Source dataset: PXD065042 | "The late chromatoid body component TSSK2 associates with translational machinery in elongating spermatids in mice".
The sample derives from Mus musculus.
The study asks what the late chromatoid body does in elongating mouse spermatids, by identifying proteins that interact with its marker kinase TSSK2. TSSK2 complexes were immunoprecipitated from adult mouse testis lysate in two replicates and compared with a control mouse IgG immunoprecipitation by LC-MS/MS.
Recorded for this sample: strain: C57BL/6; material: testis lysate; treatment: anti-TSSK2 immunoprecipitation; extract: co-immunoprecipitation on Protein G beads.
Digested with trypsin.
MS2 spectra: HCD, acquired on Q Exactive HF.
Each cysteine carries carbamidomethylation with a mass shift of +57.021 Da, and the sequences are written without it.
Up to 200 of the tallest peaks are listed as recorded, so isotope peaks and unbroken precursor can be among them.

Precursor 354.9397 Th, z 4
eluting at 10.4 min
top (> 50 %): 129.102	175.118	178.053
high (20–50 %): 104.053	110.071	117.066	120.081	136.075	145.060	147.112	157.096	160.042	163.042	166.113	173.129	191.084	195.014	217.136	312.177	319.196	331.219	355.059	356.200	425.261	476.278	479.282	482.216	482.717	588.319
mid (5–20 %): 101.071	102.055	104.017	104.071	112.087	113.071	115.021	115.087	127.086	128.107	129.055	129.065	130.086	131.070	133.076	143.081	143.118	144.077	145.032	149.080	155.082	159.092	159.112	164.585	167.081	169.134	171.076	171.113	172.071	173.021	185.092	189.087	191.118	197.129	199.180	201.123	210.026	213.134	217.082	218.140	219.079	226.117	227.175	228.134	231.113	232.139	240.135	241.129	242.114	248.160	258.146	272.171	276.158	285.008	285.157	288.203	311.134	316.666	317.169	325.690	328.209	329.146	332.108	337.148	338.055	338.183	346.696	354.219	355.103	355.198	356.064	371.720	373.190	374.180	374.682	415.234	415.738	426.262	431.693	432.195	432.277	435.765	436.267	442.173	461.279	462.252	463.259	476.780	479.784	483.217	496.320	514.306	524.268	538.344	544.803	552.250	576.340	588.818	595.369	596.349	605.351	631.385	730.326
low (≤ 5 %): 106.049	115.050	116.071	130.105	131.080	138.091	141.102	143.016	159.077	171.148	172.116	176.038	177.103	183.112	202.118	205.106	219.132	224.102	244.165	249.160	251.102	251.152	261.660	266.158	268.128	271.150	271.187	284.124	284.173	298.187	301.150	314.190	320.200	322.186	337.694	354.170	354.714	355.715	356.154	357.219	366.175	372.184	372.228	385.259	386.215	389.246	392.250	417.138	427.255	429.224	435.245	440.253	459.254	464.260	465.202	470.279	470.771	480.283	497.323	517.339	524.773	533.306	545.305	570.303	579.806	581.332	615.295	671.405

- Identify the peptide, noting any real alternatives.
  1) SGPSMSSLRPNRK [very high, 99%]

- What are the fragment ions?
  - 104.053: imm M
- 112.087: imm R-17
- 117.066: a2
- 129.102: y1-18
- 130.086: y1-17
- 130.105: y1-18 M+1
- 145.060: b2
- 147.112: y1
- 224.102: b3-18
- 242.114: b3
- 301.150: a4
- 311.134: b4-18
- 329.146: b4
- 392.250: y6^2+
- 427.255: y7-17^2+
- 435.765: y7^2+
- 436.267: y7^2+ M+1
- 442.173: b5-18
- 470.279: y8-18^2+
- 470.771: y8-17^2+
- 479.282: y8^2+
- 479.784: y8^2+ M+1
- 480.283: y8^2+ M+2
- 514.306: y4
- 544.803: y9^2+
- 545.305: y9^2+ M+1
- 579.806: y10-17^2+
- 588.319: y10^2+
- 588.818: y10^2+ M+1

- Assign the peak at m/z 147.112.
  m/z 147.112: y1, the last residue (K), charge 1+.

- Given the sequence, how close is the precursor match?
  Calculated m/z 354.9399 implies an error of -0.4 ppm.

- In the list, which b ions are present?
  b2, b3 and b4.